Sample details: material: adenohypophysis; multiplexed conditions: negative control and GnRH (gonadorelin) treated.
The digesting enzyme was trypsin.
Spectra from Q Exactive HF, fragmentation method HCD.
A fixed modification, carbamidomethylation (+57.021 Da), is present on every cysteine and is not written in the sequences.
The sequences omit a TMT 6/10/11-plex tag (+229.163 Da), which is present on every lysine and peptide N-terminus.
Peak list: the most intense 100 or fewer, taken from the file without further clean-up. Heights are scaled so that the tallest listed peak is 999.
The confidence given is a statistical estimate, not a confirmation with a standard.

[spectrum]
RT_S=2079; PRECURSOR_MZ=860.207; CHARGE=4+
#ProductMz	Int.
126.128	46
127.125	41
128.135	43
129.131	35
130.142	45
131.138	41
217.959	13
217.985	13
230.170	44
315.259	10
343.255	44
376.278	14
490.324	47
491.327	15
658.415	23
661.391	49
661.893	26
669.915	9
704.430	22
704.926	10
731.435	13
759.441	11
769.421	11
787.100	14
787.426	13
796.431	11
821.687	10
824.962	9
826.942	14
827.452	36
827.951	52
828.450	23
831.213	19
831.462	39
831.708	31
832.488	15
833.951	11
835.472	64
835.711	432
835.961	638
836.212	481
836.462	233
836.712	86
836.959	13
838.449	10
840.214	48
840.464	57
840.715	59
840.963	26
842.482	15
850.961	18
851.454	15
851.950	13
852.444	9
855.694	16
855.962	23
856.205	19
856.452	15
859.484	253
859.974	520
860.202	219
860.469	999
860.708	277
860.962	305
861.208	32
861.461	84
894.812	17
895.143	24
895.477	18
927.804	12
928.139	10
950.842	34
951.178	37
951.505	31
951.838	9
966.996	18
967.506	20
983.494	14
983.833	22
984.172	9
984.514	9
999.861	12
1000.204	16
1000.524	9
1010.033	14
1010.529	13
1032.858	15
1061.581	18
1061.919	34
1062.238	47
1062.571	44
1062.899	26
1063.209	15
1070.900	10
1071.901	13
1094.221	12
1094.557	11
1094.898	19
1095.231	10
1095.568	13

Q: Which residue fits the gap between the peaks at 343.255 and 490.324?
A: Observed difference: 147.069. Matching residue: phenylalanine (F). Residue mass: 147.068.

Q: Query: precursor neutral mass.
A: Applying (m/z − 1.00728) × 4 yields 3436.799 Da.

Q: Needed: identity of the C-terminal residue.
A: K = lysine.

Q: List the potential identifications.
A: LFPAPPEKS[Phospho]HEETDSTKEEAAK
Reliability: very high, 98%
Also possible: nothing close

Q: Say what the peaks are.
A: 376.28 (y1); 661.39 (y8(2+)); 769.42 (y10(2+)); 833.95 (y11(2+)); 967.00 (y13(2+)); 983.49 (y20(3+)); 343.26 (b1); 490.32 (b2); 658.42 (b4); 669.92 (b8(2+)); 704.43 (b9-H3PO4(2+)); 1010.03 (b14-H3PO4(2+)); 315.26 (a1); 835.71 (prec-H3PO4(4+)); 860.20 (prec(4+)); 230.17 (cleaved tag); 126.13 (reporter); 127.13 (reporter); 128.14 (reporter); 129.13 (reporter); 130.14 (reporter); 131.14 (reporter); 491.33 (b2 M+1); 661.89 (y8(2+) M+1); 704.93 (b9-H3PO4(2+) M+1); 835.96 (prec-H3PO4(4+) M+1); 836.21 (prec-H3PO4(4+) M+2); 836.46 (prec-H3PO4(4+) M+3); 967.51 (y13(2+) M+1); 983.83 (y20(3+) M+1); 984.17 (y20(3+) M+2); 984.51 (y20(3+) M+3); 1010.53 (b14-H3PO4(2+) M+1)

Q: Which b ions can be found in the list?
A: b1, b2, b4 and b8.

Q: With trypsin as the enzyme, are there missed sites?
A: 2 left uncut: after K8 and K17.